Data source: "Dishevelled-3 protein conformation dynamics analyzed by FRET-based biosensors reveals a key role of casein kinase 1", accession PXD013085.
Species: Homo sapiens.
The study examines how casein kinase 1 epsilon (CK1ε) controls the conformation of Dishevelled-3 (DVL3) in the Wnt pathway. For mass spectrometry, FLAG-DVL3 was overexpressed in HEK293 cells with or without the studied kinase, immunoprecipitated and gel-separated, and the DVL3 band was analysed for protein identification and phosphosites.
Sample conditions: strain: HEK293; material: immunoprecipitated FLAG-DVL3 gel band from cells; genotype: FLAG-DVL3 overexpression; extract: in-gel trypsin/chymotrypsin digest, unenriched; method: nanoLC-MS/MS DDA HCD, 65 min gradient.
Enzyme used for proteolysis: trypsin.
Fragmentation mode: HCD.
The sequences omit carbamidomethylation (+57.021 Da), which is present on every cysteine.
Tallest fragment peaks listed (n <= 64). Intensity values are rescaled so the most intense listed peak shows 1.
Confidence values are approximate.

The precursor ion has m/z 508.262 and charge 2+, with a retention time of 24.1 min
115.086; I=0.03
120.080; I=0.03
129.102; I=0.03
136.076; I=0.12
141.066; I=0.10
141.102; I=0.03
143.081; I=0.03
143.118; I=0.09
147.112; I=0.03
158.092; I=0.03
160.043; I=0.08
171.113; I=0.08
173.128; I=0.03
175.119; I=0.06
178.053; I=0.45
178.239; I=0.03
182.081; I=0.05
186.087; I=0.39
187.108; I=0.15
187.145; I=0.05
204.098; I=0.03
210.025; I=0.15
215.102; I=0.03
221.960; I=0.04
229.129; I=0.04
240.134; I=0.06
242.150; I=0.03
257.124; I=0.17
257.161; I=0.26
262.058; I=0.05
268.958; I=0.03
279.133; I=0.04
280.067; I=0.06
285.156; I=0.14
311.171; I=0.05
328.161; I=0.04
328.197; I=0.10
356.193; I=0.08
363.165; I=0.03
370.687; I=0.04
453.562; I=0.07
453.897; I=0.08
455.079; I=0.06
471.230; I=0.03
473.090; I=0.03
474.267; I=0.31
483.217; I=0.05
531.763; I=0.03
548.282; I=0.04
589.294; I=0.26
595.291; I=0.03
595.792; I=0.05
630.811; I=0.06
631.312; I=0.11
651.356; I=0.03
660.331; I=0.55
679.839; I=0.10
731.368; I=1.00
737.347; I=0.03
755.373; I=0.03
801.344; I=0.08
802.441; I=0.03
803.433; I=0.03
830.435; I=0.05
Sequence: GGAVAADGRIE
Certainty: very strong, 99%
Calculated monoisotopic mass: 1014.5094 Da; Share of listed intensity explained: 53%; Bond coverage: 6 of 10; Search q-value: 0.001; Observed mass: 1014.509 Da; Residues whose order the peaks leave open: G1-A3, G8-R9, I10-E11
Fragment assignments:
115.086: int. AA-CO
143.081: int. AA
143.118: int. AV-CO
158.092: a3
171.113: int. AV
186.087: b3
242.150: int. AVA
257.161: a4
285.156: b4
328.197: a5
356.193: b5
474.267: y4
589.294: y5
660.331: y6
731.368: y7
755.373: b9
830.435: y8